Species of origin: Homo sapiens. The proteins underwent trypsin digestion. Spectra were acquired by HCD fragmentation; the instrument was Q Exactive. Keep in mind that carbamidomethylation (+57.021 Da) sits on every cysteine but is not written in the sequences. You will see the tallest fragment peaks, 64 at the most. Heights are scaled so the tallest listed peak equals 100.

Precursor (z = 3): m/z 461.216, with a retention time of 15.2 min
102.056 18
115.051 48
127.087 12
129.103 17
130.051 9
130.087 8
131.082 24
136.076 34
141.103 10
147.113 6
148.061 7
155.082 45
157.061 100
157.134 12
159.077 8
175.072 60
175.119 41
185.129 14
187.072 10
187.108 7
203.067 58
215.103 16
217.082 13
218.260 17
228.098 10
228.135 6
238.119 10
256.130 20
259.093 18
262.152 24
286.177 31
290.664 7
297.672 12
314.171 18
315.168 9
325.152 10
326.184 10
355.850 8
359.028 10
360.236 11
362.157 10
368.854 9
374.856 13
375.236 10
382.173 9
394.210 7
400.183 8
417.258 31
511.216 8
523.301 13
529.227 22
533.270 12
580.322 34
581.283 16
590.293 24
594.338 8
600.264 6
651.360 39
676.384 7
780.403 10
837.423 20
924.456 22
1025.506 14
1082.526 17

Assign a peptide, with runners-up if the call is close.
SDPGTSGEAYK[GG]R (prob. 99%)

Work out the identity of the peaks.
immonium E: 102.056
immonium Y: 136.076
a2: 175.072
y1: 175.119
b2: 203.067
PGT-H2O internal: 238.119
PGT internal: 256.130
y3(2+): 290.664
y4(2+): 326.184
PGTSG internal: 400.183
y2: 417.258
PGTSGE internal: 529.227
y3: 580.322
y10-H2O(2+): 581.283
y10(2+): 590.293
y4: 651.360
y5: 780.403
y6: 837.423
y7: 924.456
y8: 1025.506
y9: 1082.526

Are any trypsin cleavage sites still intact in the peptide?
Missed sites: 0.

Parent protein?
Presenilin-associated rhomboid-like protein, mitochondrial (PARL, Q9H300), residues 65 to 76.

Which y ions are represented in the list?
y1, y2, y3, y4, y5, y6, y7, y8, y9 and y10.

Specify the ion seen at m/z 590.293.
It is y10(2+) at m/z 590.293: the last 10 residues (PGTSGEAYKR), charge 2+.